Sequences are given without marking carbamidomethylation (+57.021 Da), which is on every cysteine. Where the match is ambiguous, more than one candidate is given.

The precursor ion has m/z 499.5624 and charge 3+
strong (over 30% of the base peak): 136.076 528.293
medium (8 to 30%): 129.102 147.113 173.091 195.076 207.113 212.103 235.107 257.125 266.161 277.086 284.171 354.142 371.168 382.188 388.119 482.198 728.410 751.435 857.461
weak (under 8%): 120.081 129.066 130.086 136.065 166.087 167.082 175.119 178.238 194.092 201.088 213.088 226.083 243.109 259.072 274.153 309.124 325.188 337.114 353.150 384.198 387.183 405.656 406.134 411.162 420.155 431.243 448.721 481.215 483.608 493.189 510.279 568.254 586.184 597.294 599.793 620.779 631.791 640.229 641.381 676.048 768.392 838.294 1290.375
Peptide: YAEEM[Oxidation]ESIPFHK, probability 0.99
Mods: oxidation on M5
Molecular formula: C67H97N15O22S
Theoretical neutral mass: 1495.6653 Da
Bond coverage: 9 of 11
From protein: Queuosine 5'-phosphate N-glycosylase/hydrolase (LOC113496448, A0A7E5VT09)
Residues: 317-328
Identified fragments:
  147.113 y1
  284.171 y2
  431.243 y3
  528.293 y4
  641.381 y5
  728.410 y6
  857.461 y7
  631.791 y10^2
  235.107 b2
  493.189 b4
  640.229 b5
  129.102 y1-H2O
  130.086 y1-NH3
  266.161 y2-H2O
  510.279 y4-H2O
  599.793 y10-CH4SO^2
  838.294 b7-H2O
  207.113 a2
  173.091 internal-AE-CO
  201.088 internal-AE
  277.086 internal-EM[Oxidation]
  382.188 internal-PFH
  120.081 F immonium
  136.076 Y immonium

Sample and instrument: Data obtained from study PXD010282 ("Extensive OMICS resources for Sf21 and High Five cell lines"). Species listed for the study: Spodoptera frugiperda and Trichoplusia ni. Sample conditions: strain: High Five; material: cells; extract: tryptic peptides, high pH reversed-phase prefractionated; method: MaxQuant Andromeda peak list, HCD FTMS. Protease: trypsin. The peak lists were processed by MaxQuant, which moves fragments of known charge to their 1+ m/z.